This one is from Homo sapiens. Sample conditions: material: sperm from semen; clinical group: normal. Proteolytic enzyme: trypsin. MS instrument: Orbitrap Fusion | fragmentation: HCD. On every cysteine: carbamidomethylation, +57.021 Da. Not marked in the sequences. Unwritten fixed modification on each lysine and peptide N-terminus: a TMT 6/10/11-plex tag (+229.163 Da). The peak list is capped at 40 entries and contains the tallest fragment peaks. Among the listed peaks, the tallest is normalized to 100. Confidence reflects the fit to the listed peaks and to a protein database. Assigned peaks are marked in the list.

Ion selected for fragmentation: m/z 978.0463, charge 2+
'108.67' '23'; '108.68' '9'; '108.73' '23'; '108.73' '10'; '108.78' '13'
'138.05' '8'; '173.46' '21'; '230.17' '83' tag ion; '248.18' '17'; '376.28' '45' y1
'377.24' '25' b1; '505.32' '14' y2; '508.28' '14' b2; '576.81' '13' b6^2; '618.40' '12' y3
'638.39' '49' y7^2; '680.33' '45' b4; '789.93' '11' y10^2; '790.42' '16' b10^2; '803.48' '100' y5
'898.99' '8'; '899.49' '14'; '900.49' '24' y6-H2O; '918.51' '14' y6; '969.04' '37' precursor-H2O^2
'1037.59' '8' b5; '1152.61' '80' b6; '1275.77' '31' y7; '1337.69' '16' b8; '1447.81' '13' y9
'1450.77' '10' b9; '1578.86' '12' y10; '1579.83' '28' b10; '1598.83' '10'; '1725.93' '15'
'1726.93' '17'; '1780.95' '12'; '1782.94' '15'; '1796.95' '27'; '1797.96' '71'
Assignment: FMGDKDGQLEK (prob. 0.99)
Mods: only the fixed ones; Chemical formula: C78[13C]12H146N17[15N]3O25S; Taxon: Homo sapiens; Precursor neutral mass: 1954.078 Da; Order taken from the database: G3-D4, G7-Q8